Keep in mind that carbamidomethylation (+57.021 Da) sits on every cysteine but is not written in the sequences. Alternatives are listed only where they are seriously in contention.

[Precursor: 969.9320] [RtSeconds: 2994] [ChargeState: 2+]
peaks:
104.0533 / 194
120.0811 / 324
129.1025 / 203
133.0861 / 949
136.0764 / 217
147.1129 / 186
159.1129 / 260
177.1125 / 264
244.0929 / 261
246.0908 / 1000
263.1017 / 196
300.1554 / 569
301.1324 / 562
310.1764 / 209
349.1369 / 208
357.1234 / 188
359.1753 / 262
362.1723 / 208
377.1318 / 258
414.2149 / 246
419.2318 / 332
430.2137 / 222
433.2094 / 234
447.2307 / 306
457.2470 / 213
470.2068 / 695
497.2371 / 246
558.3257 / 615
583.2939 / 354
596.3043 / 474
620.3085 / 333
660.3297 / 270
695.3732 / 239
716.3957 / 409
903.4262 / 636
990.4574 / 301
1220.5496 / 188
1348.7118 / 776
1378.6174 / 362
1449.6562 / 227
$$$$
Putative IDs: {"MGGMLAGTTESPGEYFYK": 0.99}
PTMs: none; Molecular formula: C86H127N19O28S2; Calculated monoisotopic mass: 1937.8539 Da; Cleavages seen: 11 of 17; Protein: Inosine-5'-monophosphate dehydrogenase 4 (IMD4, P50094); Taxon: Saccharomyces cerevisiae; Precursor neutral mass: 1937.849 Da; Peptide ends: one end was not made by the enzyme; Order not fixed by the main ion series: M1-G3, G7-T8, T9-E10, P12-E14
Identified fragments: y(1) +K = 147.1129, y(2) +Y = 310.1764, y(3) +F = 457.2470, y(4) +Y = 620.3085, y(7) +PGE = 903.4262, y(8) +S = 990.4574, y(10) +TE = 1220.5496, y(12) +GT = 1378.6174, y(13) +A = 1449.6562, b(3) +MGG = 246.0908, b(4) +M = 377.1318, y(1)-H2O = 129.1025, a(4) = 349.1369, internal GGML = 359.1753, imm(M) = 104.0533, imm(F) = 120.0811, imm(Y) = 136.0764

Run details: Organism: Saccharomyces cerevisiae. The sample: material: affinity-purified protein complexes from cell lysate; medium: YPD rich medium; time: grown to OD600 1.0; extract: anti-FLAG or IgG bead affinity purification, on-bead trypsin digest. For digestion, trypsin was used. Fragment spectra were generated by HCD and measured on Q Exactive HF.